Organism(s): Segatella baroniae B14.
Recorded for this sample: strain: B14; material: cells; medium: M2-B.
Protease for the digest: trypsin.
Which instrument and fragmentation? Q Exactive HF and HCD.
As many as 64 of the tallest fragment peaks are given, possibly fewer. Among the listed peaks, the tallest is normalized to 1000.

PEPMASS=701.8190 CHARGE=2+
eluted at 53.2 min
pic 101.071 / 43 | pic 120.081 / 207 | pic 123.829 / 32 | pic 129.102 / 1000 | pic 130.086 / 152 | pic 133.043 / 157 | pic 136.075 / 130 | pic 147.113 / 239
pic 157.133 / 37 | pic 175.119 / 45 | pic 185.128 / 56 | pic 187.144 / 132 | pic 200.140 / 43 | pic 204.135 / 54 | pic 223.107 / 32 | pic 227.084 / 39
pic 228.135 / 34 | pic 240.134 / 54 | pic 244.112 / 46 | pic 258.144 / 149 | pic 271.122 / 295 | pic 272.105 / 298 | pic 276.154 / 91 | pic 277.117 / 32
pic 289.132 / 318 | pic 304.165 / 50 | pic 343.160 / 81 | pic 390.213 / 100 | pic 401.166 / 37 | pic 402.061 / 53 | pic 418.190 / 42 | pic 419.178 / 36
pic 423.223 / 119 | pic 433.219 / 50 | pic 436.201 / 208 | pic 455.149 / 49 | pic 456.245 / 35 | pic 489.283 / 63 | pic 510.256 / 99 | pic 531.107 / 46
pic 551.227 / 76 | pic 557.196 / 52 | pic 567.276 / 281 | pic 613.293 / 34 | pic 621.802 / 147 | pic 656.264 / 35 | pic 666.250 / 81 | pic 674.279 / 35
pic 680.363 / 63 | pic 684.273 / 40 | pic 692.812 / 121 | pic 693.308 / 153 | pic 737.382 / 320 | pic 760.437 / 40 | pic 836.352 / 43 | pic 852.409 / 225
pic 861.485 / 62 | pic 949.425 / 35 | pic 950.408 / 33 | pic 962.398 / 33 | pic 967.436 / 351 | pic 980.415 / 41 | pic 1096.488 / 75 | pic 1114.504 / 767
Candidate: C[Carbamidomethyl]KFDDGLGSFEK
Probability: 99%
Also possible: none close
Elemental formula: C61H91N15O21S
Monoisotopic mass: 1401.6235 Da
Bond coverage: 11 of 11
Measured neutral mass: 1401.623 Da
Fragment assignments: 147.113 is y1, 276.154 is y2, 423.223 is y3, 510.256 is y4, 567.276 is y5, 680.363 is y6, 737.382 is y7, 852.409 is y8, 967.436 is y9, 1114.504 is y10, 621.802 is y11^2, 289.132 is b2, 436.201 is b3, 551.227 is b4, 666.250 is b5, 836.352 is b7, 980.415 is b9, 129.102 is y1-18, 130.086 is y1-17, 258.144 is y2-18, 949.425 is y9-18, 950.408 is y9-17, 1096.488 is y10-18, 613.293 is y11-17^2, 271.122 is b2-18, 272.105 is b2-17, 418.190 is b3-18, 419.178 is b3-17, 962.398 is b9-18, 133.043 is a1, 692.812 is precursor-18^2, 693.308 is precursor-17^2, 228.135 is internal GLG, 277.117 is internal FE, 343.160 is internal DGLG, 401.166 is internal DDGL, 120.081 is Imm-F
Another precursor seems to contribute: IANNETTAVVWGK (2+, m/z 701.87): 185.128 is b2, 204.135 is y2, 390.213 is y3, 489.283 is y4, 760.437 is y7, 861.485 is y8